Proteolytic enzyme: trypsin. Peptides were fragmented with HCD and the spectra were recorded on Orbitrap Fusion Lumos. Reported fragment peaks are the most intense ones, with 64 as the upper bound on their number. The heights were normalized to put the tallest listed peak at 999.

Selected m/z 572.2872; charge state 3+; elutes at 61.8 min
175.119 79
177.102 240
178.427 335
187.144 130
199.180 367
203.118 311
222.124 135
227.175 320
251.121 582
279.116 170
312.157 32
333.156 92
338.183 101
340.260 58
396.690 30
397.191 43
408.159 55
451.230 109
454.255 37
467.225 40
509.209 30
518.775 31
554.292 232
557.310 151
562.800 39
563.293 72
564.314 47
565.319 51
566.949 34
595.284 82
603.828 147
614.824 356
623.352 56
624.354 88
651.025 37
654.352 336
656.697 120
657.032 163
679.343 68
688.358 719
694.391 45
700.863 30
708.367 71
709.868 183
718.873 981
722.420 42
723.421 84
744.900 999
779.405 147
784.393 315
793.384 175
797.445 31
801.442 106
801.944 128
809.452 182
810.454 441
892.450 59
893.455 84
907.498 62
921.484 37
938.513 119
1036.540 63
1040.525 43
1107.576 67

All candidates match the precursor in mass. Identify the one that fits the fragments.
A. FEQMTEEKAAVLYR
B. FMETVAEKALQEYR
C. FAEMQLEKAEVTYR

FMETVAEKALQEYR, labeled B. b and y ions matched in the spectrum: 3 for A, 19 for B and 3 for C.

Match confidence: confident
Peak annotations:
ion	m/z
y1	175.12
y2	338.18
y3	467.23
y4	595.28
y5	708.37
y6	779.41
y7	907.50
y7++	454.26
y8	1036.54
y8++	518.78
y9	1107.58
y9++	554.29
y10++	603.83
y11++	654.35
y12++	718.87
y13++	784.39
b2	279.12
b3	408.16
b4	509.21
y12-H2O++	709.87
a2	251.12